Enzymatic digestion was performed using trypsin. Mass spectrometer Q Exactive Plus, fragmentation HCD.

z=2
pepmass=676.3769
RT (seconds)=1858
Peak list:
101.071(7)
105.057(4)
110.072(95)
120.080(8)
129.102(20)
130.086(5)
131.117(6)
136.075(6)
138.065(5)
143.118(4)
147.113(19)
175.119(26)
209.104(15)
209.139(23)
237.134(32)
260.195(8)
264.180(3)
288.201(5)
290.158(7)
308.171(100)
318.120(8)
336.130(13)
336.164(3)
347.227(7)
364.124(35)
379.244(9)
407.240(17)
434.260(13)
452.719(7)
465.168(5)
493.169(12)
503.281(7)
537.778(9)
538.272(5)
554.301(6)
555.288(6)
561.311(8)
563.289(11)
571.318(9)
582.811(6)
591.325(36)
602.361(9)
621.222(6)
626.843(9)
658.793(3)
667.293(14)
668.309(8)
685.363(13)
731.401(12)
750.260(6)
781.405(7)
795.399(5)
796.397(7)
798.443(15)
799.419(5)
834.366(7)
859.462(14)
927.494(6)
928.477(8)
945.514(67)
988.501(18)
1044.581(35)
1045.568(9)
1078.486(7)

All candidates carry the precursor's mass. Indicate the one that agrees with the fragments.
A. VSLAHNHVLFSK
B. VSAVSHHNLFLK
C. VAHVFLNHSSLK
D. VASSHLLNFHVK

VAHVFLNHSSLK, choice C. b and y ions with a match: 2 for A, 3 for B, 14 for C and 3 for D.

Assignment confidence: very strong, 99%
Matched peaks:
* 147.113 = y1+
* 260.195 = y2+
* 347.227 = y3+
* 434.260 = y4+
* 571.318 = y5+
* 685.363 = y6+
* 798.443 = y7+
* 945.514 = y8+
* 1044.581 = y9+
* 591.325 = y10++
* 626.843 = y11++
* 308.171 = b3+
* 407.240 = b4+
* 554.301 = b5+
* 129.102 = y1-H2O+
* 130.086 = y1-NH3+
* 927.494 = y8-H2O+
* 928.477 = y8-NH3+
* 582.811 = y10-NH3++
* 290.158 = b3-H2O+
* 988.501 = b9-NH3+
* 537.778 = b10-H2O++
* 538.272 = b10-NH3++
* 143.118 = a2+
* 379.244 = a4+
* 209.104 = internal AH
* 209.139 = internal HV-CO
* 237.134 = internal HV
* 110.072 = immonium H
* 120.080 = immonium F